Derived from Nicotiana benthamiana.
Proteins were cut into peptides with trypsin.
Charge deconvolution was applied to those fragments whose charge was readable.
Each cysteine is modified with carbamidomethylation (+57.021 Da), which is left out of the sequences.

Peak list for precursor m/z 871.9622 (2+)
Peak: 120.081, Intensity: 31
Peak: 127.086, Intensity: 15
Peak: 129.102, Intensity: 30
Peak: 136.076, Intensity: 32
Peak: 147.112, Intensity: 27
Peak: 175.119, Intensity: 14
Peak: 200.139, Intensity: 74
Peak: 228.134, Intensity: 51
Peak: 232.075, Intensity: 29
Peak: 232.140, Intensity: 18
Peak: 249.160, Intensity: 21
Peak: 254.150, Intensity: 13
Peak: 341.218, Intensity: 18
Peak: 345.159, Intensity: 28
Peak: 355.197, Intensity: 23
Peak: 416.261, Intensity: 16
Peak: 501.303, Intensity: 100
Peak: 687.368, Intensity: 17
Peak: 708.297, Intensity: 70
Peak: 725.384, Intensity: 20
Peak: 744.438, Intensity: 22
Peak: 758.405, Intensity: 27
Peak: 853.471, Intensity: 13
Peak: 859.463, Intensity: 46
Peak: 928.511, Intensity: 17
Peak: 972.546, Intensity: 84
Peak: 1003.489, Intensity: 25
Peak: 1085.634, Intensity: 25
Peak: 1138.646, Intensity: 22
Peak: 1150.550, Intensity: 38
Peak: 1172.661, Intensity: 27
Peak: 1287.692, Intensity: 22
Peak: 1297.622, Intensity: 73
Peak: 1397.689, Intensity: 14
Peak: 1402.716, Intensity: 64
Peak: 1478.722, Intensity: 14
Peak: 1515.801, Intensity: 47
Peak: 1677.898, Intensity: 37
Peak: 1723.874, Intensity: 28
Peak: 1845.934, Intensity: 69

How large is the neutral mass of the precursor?
1741.910 Da = 2 × (m/z − 1.00728).

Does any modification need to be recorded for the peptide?
Modifications to report: none.

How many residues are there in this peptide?
Number of residues: 16.

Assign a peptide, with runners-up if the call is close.
NILDDSILDTQVALGR
Reliability: 90%
Runners-up: -

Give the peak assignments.
175.119 y1
200.139 a2
228.134 b2
232.140 y2
341.218 b3
416.261 y4
744.438 y7
758.405 y14++
859.463 y8
972.546 y9
1085.634 y10
1172.661 y11
1287.692 y12
1402.716 y13
1515.801 y14

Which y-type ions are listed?
y1, y2, y4, y7, y8, y9, y10, y11, y12, y13 and y14.